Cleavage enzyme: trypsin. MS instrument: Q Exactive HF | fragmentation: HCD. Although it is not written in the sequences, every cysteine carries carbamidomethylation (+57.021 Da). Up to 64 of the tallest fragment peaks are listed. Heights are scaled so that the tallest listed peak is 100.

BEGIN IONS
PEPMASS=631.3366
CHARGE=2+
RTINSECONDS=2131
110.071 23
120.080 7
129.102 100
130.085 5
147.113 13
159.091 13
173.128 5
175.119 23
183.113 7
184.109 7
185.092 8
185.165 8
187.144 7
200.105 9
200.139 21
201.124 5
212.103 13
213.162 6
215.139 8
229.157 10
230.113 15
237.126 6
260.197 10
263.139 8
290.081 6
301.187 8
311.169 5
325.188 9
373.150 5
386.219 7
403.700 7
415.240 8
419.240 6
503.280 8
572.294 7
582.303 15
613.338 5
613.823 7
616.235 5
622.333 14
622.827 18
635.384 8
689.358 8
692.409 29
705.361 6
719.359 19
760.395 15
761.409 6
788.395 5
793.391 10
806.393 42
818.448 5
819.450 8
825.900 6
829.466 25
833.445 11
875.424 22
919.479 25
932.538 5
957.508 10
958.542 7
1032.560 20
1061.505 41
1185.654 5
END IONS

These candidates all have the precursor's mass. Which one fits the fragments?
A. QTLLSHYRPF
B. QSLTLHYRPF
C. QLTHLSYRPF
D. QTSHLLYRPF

The answer is A.

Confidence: 0.99
Annotated peaks: {"y2": 263.14, "y3": 419.24, "y4": 582.30, "y5": 719.36, "y6": 806.39, "y6 2+": 403.70, "y7": 919.48, "y8": 1032.56, "b2": 230.11, "b2-H2O": 212.10, "b3-H2O": 325.19, "precursor-H2O 2+": 622.33, "precursor-NH3 2+": 622.83, "Imm-H": 110.07, "Imm-F": 120.08}